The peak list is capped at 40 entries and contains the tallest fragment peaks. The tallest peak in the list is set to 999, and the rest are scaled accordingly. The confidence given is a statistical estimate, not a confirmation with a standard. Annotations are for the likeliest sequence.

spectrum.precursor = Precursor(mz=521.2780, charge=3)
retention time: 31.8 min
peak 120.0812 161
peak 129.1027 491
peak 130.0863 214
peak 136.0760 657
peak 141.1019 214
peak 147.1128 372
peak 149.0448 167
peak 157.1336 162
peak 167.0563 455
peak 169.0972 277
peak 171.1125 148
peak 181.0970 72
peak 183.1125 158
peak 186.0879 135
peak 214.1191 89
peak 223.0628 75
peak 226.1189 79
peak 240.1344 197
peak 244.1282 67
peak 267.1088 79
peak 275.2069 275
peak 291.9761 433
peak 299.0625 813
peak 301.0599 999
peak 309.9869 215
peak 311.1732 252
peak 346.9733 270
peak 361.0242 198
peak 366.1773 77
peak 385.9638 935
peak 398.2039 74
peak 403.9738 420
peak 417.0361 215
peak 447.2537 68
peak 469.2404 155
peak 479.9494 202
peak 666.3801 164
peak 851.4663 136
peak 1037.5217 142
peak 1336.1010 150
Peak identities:
| m/z | ion |
|---|---|
| 147.1128 | y(1) +K |
| 275.2069 | y(2) +K |
| 666.3801 | y(5) +YID |
| 851.4663 | y(7) +GQ |
| 398.2039 | b(4) |
| 469.2404 | b(5) +A |
| 129.1027 | y(1)-H2O |
| 130.0863 | y(1)-NH3 |
| 136.0760 | imm. Y |
Sequences that fit:
#1 [Carbamidomethyl]-TPAAAIEGQYIDKK - doubtful
Neutral mass: 1560.812 Da

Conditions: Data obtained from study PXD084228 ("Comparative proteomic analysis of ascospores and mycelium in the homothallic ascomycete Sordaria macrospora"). In terms of species, the sample is from Sordaria macrospora. The sample: genotype: wild type; medium: SWG medium. Digestion of the proteins employed trypsin. These are HCD spectra acquired on Q Exactive HF.